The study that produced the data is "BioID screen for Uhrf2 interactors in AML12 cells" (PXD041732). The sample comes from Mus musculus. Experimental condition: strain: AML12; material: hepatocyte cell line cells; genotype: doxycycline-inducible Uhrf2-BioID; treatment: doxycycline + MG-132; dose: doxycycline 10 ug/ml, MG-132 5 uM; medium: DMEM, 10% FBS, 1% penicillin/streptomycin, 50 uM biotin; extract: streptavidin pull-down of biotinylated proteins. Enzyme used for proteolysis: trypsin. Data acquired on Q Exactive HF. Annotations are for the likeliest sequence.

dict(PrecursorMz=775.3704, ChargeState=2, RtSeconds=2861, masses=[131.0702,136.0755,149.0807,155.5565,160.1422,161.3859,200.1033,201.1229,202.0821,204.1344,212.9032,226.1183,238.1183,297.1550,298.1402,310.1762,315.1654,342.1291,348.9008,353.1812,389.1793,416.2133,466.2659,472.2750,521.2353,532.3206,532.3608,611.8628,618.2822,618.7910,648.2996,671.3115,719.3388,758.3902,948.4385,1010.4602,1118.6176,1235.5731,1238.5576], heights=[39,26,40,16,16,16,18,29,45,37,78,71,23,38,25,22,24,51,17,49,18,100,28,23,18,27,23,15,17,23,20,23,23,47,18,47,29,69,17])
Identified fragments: y2 204.1344; y4 416.2133; y6 648.2996; y7 719.3388; y9 1010.4602; y11 1235.5731; b2 202.0821; b3 315.1654; b3-H2O 297.1550; b3-NH3 298.1402; internal PQY 389.1793; imm Y 136.0755
Putative peptide: NSLPQYQATMPDGK
Confidence: 0.99
Mass error: +1.3 ppm
Explained intensity: 37%
Cleavages seen: 7 of 13
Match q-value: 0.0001
Species: Mus musculus